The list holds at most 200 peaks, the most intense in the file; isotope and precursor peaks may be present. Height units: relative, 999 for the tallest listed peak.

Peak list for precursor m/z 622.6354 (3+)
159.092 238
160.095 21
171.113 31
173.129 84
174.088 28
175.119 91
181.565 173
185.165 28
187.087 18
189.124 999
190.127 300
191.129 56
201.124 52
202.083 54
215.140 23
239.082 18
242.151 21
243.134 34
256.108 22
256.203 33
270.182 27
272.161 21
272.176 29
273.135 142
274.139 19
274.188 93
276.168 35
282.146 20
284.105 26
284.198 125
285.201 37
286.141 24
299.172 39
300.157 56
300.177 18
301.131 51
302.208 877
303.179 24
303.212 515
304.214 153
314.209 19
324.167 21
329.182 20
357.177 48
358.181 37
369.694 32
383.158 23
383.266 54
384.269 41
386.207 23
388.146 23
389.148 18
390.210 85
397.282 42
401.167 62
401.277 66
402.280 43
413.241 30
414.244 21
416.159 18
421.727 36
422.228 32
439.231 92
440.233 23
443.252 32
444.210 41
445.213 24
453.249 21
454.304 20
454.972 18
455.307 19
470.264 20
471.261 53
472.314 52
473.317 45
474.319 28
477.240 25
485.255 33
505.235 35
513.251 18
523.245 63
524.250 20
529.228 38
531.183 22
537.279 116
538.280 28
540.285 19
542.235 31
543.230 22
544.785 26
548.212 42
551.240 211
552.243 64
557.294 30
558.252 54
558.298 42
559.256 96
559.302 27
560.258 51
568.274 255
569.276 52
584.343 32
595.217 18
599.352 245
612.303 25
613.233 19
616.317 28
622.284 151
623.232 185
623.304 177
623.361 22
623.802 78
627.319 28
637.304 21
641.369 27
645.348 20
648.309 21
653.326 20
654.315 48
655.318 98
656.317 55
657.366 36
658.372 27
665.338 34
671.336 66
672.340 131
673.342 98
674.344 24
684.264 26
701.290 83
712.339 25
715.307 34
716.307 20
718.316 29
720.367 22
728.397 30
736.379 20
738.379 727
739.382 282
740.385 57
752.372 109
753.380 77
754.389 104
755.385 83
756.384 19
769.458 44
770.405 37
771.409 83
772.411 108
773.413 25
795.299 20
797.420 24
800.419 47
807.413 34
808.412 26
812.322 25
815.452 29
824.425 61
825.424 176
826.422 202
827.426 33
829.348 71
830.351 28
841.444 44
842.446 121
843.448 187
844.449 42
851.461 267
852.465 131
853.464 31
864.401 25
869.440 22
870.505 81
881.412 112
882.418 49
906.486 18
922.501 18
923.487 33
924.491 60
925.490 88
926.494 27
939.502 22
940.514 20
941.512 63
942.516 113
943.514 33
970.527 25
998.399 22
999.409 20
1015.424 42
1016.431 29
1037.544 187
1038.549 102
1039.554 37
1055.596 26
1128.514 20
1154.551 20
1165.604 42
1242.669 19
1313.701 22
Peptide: NWDDK[+42.0106]QWIK[+42.0106]EYTR (prob. 90%)
Mods: acetylation on K5 and acetylation on K9
Elemental formula: C85H120N22O26
Theoretical neutral mass: 1864.8744 Da
Precursor error: +5.3 ppm
Share of listed intensity explained: 25%
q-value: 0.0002
Taxon: Saccharomyces cerevisiae
Identified fragments: 159.092 is imm(W) | 160.095 is imm(W) isotope | 175.119 is y1 | 273.135 is a2 | 274.139 is a2 isotope | 276.168 is y2 | 284.105 is b2-NH3 | 301.131 is b2 | 369.694 is y5 2+ | 401.167 is int DDK[+42.0106] | 413.241 is int IK[+42.0106]E | 416.159 is b3 | 439.231 is y3 | 440.233 is y3 isotope | 485.255 is int K[+42.0106]QW | 529.228 is int DDK[+42.0106]Q | 531.183 is b4 | 568.274 is y4 | 569.276 is y4 isotope | 684.264 is b5-NH3 | 701.290 is b5 | 720.367 is y5-H2O | 738.379 is y5 | 739.382 is y5 isotope | 740.385 is y5 2nd isotope | 812.322 is b6-NH3 | 829.348 is b6 | 830.351 is b6 isotope | 851.461 is y6 | 852.465 is y6 isotope | 853.464 is y6 2nd isotope | 998.399 is b7-NH3 | 999.409 is b7-NH3 isotope | 1015.424 is b7 | 1016.431 is b7 isotope | 1037.544 is y7 | 1038.549 is y7 isotope | 1039.554 is y7 2nd isotope | 1128.514 is b8 | 1165.604 is y8

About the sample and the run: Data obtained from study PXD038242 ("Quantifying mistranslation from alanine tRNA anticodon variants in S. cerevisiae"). The sample comes from Saccharomyces cerevisiae. Experimental condition: material: cells; medium: medium lacking leucine and uracil. The peptides result from digestion with trypsin. The measurements used Orbitrap Eclipse as the mass spectrometer and HCD for fragmentation.